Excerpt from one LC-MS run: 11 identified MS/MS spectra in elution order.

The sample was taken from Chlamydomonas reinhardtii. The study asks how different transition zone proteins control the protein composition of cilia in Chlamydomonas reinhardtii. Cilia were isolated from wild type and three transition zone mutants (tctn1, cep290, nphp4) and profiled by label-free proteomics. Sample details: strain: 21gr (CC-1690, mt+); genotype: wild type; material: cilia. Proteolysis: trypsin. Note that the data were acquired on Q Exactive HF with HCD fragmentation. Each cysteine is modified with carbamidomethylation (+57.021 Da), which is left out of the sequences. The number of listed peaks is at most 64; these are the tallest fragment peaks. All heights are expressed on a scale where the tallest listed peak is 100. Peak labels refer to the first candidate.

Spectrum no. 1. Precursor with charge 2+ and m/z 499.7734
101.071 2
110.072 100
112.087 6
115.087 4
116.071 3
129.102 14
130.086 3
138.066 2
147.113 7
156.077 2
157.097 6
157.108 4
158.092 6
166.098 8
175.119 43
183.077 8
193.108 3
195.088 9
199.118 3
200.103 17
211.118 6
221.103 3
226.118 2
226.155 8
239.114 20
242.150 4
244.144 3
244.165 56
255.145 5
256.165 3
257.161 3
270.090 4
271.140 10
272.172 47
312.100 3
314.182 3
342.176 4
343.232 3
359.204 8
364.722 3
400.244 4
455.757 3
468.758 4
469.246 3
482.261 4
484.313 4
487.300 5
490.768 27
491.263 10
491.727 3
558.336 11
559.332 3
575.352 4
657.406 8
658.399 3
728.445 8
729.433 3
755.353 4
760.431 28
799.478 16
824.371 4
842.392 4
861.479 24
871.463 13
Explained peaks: y1 at 175.119 | y5 at 575.352 | y7 at 760.431 | y8 at 861.479 | b2 at 239.114 | y1-H2O at 157.108 | y1-NH3 at 158.092 | y2-NH3 at 257.161 | b2-H2O at 221.103 | a2 at 211.118 | prec-H2O(2+) at 490.768 | prec-NH3(2+) at 491.263 | imm(Q) at 101.071 | imm(H) at 110.072 | imm(R-NH3) at 112.087
Candidate peptides:
#1 HTGQTVTVR, probability 0.99

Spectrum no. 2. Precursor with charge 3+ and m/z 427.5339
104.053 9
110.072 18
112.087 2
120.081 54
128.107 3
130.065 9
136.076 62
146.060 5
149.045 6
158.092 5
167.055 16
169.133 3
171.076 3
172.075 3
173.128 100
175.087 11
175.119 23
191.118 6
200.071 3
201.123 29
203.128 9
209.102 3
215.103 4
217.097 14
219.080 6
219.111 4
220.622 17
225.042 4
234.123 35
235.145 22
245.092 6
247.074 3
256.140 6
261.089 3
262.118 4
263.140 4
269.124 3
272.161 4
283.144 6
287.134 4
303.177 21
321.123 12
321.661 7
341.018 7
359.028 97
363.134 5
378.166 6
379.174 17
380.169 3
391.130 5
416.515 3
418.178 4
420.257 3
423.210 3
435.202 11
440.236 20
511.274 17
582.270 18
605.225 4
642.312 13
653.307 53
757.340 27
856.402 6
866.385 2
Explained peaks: y1 at 175.119 | y3 at 303.177 | y4 at 440.236 | y4(2+) at 220.622 | y5 at 511.274 | y5(2+) at 256.140 | y6 at 642.312 | y6(2+) at 321.661 | y7 at 757.340 | y7(2+) at 379.174 | y8 at 856.402 | b2 at 262.118 | y1-NH3 at 158.092 | y4-NH3 at 423.210 | b2-NH3 at 245.092 | a2 at 234.123 | int(AH) at 209.102 | int(VD) at 215.103 | int(DM-CO) at 219.080 | int(YV-CO) at 235.145 | int(DM) at 247.074 | int(YV) at 263.140 | int(YVD) at 378.166 | imm(M) at 104.053 | imm(H) at 110.072 | imm(R-NH3) at 112.087 | imm(F) at 120.081 | imm(Y) at 136.076
Candidate peptides:
#1 NFYVDMAHGAR, probability 0.99

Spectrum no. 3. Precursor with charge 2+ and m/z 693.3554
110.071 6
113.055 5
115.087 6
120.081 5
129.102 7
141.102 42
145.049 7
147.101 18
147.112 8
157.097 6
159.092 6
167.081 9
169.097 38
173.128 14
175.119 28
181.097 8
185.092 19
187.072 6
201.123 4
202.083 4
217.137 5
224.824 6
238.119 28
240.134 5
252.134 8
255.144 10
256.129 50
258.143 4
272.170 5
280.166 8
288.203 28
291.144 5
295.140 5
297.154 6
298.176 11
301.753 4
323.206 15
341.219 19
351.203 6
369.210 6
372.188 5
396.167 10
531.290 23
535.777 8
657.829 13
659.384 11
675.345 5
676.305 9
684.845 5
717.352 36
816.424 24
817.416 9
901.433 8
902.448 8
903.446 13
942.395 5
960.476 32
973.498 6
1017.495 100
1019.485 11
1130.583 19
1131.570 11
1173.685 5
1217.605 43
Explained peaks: y1 at 175.119 | y2 at 288.203 | y5 at 531.290 | y7 at 717.352 | y8 at 816.424 | y9 at 903.446 | y10 at 960.476 | y11 at 1017.495 | y12 at 1130.583 | y13 at 1217.605 | y14(2+) at 657.829 | b2 at 169.097 | b3 at 256.129 | b4 at 369.210 | b3-H2O at 238.119 | b4-H2O at 351.203 | a2 at 141.102 | a4 at 341.219 | prec-NH3(2+) at 684.845 | int(VG-CO) at 129.102 | int(VG) at 157.097 | int(PS-H2O) at 167.081 | int(SL-CO) at 173.128 | int(PS) at 185.092 | int(GE) at 187.072 | int(SL) at 201.123 | int(GGS) at 202.083 | int(SLG-H2O) at 240.134 | int(SLG) at 258.143 | int(PSL-H2O) at 280.166 | int(PSL) at 298.176
Candidate peptides:
#1 APSLGGSVGEGGEIR, probability 0.99

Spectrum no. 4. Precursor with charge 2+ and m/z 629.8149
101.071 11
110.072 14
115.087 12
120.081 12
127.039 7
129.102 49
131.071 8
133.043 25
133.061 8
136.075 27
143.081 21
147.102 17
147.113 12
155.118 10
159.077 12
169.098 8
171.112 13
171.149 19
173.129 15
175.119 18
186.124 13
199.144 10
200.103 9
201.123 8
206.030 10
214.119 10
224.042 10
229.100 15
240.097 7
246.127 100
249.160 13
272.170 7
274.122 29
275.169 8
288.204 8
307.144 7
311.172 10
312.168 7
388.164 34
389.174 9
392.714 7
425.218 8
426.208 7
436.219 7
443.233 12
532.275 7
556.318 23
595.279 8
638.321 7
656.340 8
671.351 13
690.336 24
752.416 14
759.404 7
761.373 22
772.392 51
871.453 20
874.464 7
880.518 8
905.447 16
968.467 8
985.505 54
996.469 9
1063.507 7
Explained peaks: y1 at 175.119 | y2 at 272.170 | y4 at 443.233 | y5 at 556.318 | y6 at 671.351 | y7 at 772.392 | y8 at 871.453 | y9 at 985.505 | b2 at 274.122 | b3 at 388.164 | y3-NH3 at 312.168 | y4-NH3 at 426.208 | y9-NH3 at 968.467 | a1 at 133.043 | a2 at 246.127 | int(VT-CO) at 173.129 | int(NV-CO) at 186.124 | int(VT) at 201.123 | int(NV) at 214.119
Candidate peptides:
#1 CLNVTDINGPR, probability 0.99

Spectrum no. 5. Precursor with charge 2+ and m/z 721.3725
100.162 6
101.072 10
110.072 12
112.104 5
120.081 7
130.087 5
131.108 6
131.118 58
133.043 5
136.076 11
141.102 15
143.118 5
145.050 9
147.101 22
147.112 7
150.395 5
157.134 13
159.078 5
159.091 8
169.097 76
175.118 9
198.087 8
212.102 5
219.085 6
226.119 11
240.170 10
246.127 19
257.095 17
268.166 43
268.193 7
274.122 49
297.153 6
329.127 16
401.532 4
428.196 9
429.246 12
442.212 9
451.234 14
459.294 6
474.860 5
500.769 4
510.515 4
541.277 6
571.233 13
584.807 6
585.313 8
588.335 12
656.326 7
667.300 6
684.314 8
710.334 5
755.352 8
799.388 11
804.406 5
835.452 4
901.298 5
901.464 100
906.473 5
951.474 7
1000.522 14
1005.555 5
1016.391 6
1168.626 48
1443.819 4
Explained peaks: y1 at 147.112 | y4 at 459.294 | y5 at 588.335 | y7 at 804.406 | y8 at 901.464 | y8(2+) at 451.234 | y9 at 1000.522 | y9(2+) at 500.769 | y11 at 1168.626 | y11(2+) at 584.807 | b2 at 274.122 | b4 at 442.212 | b5 at 541.277 | y1-NH3 at 130.087 | y12-NH3(2+) at 656.326 | a2 at 246.127 | int(PAV) at 268.166 | int(CPA) at 329.127 | int(CPAV) at 428.196 | int(PTDEQ) at 571.233 | int(PTDEQL) at 684.314 | imm(Q) at 101.072 | imm(C(cam)) at 133.043 | y11(2+) M+1 at 585.313
Candidate peptides:
#1 ICPAVPTDEQLAK, probability 0.99

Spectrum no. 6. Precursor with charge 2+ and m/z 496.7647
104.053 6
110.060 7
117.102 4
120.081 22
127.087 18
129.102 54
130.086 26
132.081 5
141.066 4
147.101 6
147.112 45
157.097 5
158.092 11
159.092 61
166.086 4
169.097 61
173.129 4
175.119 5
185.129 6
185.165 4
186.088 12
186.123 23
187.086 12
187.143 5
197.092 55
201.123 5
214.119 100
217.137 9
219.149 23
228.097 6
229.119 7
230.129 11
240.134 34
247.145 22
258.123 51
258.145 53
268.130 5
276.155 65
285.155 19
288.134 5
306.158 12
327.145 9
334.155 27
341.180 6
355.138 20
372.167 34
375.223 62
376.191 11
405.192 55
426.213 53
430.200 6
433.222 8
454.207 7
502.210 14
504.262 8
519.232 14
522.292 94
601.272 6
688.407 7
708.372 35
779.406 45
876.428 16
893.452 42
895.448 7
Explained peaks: y1 at 147.112 | y2 at 276.155 | y3 at 375.223 | y4 at 522.292 | y5 at 708.372 | y6 at 779.406 | y7 at 893.452 | b2 at 214.119 | b3 at 285.155 | y1-H2O at 129.102 | y1-NH3 at 130.086 | y2-H2O at 258.145 | y7-NH3 at 876.428 | b2-NH3 at 197.092 | b3-NH3 at 268.130 | b4-NH3 at 454.207 | b5-NH3 at 601.272 | a2 at 186.123 | int(NA-CO) at 158.092 | int(NA) at 186.088 | int(VE-CO) at 201.123 | int(FV-CO) at 219.149 | int(VE) at 229.119 | int(AW-CO) at 230.129 | int(FV) at 247.145 | int(AW) at 258.123 | int(WF-CO) at 306.158 | int(WF) at 334.155 | int(NAW) at 372.167 | int(AWF) at 405.192 | int(WFV) at 433.222 | int(AWFV) at 504.262 | int(NAWF) at 519.232 | imm(F) at 120.081 | imm(W) at 159.092
Candidate peptides:
#1 VNAWFVEK, probability 0.99

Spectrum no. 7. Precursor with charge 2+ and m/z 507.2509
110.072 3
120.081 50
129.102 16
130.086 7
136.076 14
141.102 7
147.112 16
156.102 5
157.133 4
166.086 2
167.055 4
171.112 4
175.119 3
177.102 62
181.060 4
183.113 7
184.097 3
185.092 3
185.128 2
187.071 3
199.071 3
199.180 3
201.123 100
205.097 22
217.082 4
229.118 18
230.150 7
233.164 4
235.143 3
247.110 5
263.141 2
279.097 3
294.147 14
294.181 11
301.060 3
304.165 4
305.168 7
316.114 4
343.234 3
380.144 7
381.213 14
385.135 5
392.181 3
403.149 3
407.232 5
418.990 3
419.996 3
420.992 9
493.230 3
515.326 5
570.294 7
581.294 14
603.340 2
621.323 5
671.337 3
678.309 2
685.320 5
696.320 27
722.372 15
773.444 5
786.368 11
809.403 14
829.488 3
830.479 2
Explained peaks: y1 at 147.112 | y2 at 294.181 | y3 at 381.213 | y5 at 581.294 | y6 at 696.320 | y7 at 809.403 | b2 at 205.097 | y1-H2O at 129.102 | y1-NH3 at 130.086 | y4-NH3 at 493.230 | y6-H2O at 678.309 | a2 at 177.102 | int(DAE) at 316.114 | int(DAES) at 403.149 | imm(F) at 120.081
Candidate peptides:
#1 GFIDAESFK, probability 0.99

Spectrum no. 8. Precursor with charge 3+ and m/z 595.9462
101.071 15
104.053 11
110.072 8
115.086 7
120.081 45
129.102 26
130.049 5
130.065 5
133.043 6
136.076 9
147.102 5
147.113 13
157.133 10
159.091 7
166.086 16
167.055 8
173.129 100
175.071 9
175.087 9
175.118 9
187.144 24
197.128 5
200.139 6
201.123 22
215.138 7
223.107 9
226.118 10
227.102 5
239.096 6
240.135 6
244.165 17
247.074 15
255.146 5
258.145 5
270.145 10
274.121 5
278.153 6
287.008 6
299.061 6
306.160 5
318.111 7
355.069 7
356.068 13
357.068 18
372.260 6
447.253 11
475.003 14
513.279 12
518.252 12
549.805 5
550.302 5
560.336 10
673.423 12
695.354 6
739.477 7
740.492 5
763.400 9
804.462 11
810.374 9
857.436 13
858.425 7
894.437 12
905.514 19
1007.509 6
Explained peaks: y1 at 147.113 | y2 at 244.165 | y3 at 372.260 | y6 at 763.400 | y7 at 894.437 | b2 at 201.123 | y1-H2O at 129.102 | a2 at 173.129 | int(MDA) at 318.111 | imm(M) at 104.053 | imm(F) at 120.081 | imm(C(cam)) at 133.043
Candidate peptides:
#1 TVMDATCIMFDEKPK, probability 0.99
Probable co-eluting peptide: SSITMILGATAK [z=2] - b2 at 175.071 | y5 at 447.253 | y6 at 560.336 | y7 at 673.423 | y8 at 804.462 | y9 at 905.514

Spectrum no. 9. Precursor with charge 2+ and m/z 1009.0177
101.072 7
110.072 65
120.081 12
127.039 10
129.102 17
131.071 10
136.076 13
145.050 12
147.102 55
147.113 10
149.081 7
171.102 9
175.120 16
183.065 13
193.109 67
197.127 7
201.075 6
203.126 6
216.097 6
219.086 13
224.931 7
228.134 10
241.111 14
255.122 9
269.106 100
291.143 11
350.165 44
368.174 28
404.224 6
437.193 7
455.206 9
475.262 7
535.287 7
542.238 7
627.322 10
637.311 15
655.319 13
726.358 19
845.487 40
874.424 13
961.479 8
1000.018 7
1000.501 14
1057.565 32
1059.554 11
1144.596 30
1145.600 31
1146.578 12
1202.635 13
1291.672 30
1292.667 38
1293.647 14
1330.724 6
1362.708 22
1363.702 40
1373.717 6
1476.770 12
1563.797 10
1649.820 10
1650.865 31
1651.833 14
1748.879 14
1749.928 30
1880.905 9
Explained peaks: y1 at 175.120 | y4 at 404.224 | y5 at 475.262 | y9 at 845.487 | y11 at 1057.565 | y12 at 1144.596 | y13 at 1291.672 | y14 at 1362.708 | b2 at 269.106 | b3 at 368.174 | b4 at 455.206 | b5 at 542.238 | b6 at 655.319 | b7 at 726.358 | b3-H2O at 350.165 | b4-H2O at 437.193 | b6-H2O at 637.311 | a2 at 241.111 | prec-H2O(2+) at 1000.018 | prec-NH3(2+) at 1000.501 | imm(H) at 110.072 | imm(F) at 120.081 | y12 M+1 at 1145.600 | y13 M+1 at 1292.667
Candidate peptides:
#1 HMVSSLAFSPDGSLLATAGR, probability 0.99

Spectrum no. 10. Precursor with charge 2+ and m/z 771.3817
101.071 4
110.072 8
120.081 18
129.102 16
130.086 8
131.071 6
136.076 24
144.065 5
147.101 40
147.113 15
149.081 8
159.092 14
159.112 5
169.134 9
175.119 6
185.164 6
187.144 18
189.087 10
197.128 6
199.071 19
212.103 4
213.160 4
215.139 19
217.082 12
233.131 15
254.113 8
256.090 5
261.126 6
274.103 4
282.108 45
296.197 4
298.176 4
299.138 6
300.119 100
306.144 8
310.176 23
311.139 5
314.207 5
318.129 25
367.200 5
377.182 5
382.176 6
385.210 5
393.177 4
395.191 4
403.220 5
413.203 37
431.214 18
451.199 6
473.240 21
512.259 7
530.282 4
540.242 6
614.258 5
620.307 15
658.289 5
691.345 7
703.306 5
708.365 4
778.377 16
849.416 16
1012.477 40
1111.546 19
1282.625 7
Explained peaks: y1 at 147.113 | y2 at 310.176 | y3 at 473.240 | y4 at 620.307 | y5 at 691.345 | y6 at 778.377 | y7 at 849.416 | y8 at 1012.477 | y9 at 1111.546 | b2 at 217.082 | b3 at 318.129 | b4 at 431.214 | b5 at 530.282 | y1-H2O at 129.102 | y1-NH3 at 130.086 | b2-H2O at 199.071 | b3-H2O at 300.119 | b4-H2O at 413.203 | a2 at 189.087 | a4 at 403.220 | int(LV-CO) at 185.164 | int(TL-CO) at 187.144 | int(TL-H2O) at 197.128 | int(LV) at 213.160 | int(TL) at 215.139 | int(TLV-H2O) at 296.197 | int(SAF) at 306.144 | int(FY) at 311.139 | int(TLV) at 314.207 | int(ASAF) at 377.182 | int(AFY) at 382.176 | int(YASA) at 393.177 | imm(F) at 120.081 | imm(Y) at 136.076
Candidate peptides:
#1 DTTLVYASAFYYK, probability 0.99

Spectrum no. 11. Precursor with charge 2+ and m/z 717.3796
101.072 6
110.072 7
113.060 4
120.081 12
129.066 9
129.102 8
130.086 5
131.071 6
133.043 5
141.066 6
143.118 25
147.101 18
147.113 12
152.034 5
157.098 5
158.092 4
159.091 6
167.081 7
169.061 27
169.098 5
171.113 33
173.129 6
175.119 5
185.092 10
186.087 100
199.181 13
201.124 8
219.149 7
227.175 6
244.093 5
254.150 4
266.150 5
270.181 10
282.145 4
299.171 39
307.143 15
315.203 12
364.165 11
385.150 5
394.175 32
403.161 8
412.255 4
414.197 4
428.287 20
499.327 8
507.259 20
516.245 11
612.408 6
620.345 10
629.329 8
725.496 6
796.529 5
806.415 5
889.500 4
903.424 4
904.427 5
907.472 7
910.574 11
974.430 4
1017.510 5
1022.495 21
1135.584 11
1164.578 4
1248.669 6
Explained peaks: y1 at 147.113 | y2 at 307.143 | y3 at 394.175 | y4 at 507.259 | y5 at 620.345 | y6 at 806.415 | y7 at 907.472 | y8 at 1022.495 | y9 at 1135.584 | y10 at 1248.669 | b2 at 186.087 | b3 at 299.171 | b4 at 412.255 | y1-H2O at 129.102 | y1-NH3 at 130.086 | b2-NH3 at 169.061 | b3-NH3 at 282.145 | a2 at 158.092 | int(IS-CO) at 173.129 | int(LI-CO) at 199.181 | int(IS) at 201.124 | int(LI) at 227.175 | int(DTW-H2O) at 385.150 | int(DTW) at 403.161 | int(IDTW) at 516.245 | imm(Q) at 101.072 | imm(C(cam)) at 133.043 | imm(W) at 159.091
Candidate peptides:
#1 GQLIDTWIISCK, probability 0.99